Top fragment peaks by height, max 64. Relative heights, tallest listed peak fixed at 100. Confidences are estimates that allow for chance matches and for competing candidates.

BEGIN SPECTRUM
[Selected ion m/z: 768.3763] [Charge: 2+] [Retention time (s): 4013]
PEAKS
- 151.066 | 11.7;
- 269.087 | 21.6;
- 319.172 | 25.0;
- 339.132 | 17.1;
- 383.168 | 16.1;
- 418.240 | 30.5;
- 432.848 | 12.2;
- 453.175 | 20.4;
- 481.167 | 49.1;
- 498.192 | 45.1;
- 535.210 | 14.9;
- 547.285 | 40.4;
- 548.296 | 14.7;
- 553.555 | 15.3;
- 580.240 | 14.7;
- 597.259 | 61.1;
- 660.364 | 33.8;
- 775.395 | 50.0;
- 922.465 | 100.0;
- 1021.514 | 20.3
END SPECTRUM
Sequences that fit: {"QTGNNVFDIEVGSR": "99%"}
PTMs: none; Calculated monoisotopic mass: 1534.7376 Da; Precursor mass error: +0.3 ppm; Bond coverage: 6 of 13; Protein's organism: Aspergillus fumigatus; Neutral mass: 1534.738 Da
Assignments: 319.172: y3, 383.168: b4-H2O, 418.240: y4, 498.192: b5-NH3, 547.285: y5, 597.259: b6-NH3, 660.364: y6, 775.395: y7, 922.465: y8

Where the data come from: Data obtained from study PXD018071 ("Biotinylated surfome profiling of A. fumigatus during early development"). The sample derives from Aspergillus fumigatus CEA10. The sample: strain: CEA10; extract: SDS buffer extract. The digest was prepared with trypsin. Instrument | Q Exactive HF.